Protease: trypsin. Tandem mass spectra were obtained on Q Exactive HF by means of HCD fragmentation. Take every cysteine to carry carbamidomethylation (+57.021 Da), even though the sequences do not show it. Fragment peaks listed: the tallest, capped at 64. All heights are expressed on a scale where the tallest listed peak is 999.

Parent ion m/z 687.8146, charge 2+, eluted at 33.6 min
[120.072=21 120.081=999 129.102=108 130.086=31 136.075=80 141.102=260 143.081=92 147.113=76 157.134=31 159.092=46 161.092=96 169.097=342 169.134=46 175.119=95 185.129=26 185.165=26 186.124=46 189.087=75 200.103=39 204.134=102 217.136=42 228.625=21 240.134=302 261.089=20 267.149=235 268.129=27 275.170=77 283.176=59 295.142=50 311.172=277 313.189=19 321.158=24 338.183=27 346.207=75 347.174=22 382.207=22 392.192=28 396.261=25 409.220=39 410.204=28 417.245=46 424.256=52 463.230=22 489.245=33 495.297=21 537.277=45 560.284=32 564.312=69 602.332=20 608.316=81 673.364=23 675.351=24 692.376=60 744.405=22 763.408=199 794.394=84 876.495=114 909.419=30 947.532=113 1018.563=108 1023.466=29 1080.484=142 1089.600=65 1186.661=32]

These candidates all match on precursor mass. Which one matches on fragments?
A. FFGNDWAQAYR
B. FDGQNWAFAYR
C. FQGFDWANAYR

Option: A; peptide: FFGNDWAQAYR. Matches (b and y ions) = 10 for A, 3 for B and 3 for C.

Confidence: 0.99
Assigned peaks: [(120.081, "imm. F"), (136.075, "imm. Y"), (159.092, "imm. W"), (175.119, "y1"), (267.149, "a2"), (295.142, "b2"), (321.158, "y2-NH3"), (338.183, "y2"), (392.192, "y3-NH3"), (409.220, "y3"), (537.277, "y4"), (608.316, "y5"), (794.394, "y6"), (909.419, "y7"), (1023.466, "y8"), (1080.484, "y9")]
Probable second peptide in the scan: STPAAAIAQFAAAGK (2+), giving y1 147.113, b2 189.087, y2 204.134, y3 275.170, y4 346.207, y5 417.245, y6 564.312, y7 692.376, y8 763.408, y9 876.495, y10 947.532, y11 1018.563, y12 1089.600, y13 1186.661